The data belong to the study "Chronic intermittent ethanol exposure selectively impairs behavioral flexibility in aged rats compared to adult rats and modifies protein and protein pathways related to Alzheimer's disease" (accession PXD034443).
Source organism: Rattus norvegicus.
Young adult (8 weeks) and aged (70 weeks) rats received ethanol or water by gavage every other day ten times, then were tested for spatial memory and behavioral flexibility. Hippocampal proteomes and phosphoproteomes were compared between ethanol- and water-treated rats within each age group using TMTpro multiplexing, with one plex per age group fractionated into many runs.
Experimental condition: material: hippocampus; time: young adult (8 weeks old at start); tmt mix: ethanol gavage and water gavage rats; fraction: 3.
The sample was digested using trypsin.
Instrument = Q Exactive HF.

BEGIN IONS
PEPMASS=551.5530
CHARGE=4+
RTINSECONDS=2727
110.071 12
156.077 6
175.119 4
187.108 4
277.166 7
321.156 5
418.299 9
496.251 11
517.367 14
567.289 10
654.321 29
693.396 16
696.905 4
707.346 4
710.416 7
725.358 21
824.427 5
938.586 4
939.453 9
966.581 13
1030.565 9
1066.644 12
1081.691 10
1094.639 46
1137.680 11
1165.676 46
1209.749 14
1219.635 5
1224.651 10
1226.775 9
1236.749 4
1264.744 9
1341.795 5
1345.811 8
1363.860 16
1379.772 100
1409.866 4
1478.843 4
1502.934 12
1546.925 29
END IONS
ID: [TMTpro]-RPLHSAQAVDVASASSFR 99%
Mods: a TMTpro tag on the N-terminus
Molecular formula: C89[13C]7H156N28[15N]2O29
Theoretical neutral mass: 2202.1830 Da
Mass error: -0.0 ppm
Taxon: Rattus norvegicus
Ion assignments: 1379.772 = b10; 1094.639 = b7; 1165.676 = b8; 654.321 = y6; 725.358 = y7; 966.581 = b6; 1066.644 = a7; 110.071 = Imm-H; 496.251 = y4; 1137.680 = a8; 567.289 = y5; 1264.744 = b9; 939.453 = y9; 824.427 = y8; 1478.843 = b11; 175.119 = y1; 938.586 = a6; 707.346 = y7-H2O; 1236.749 = a9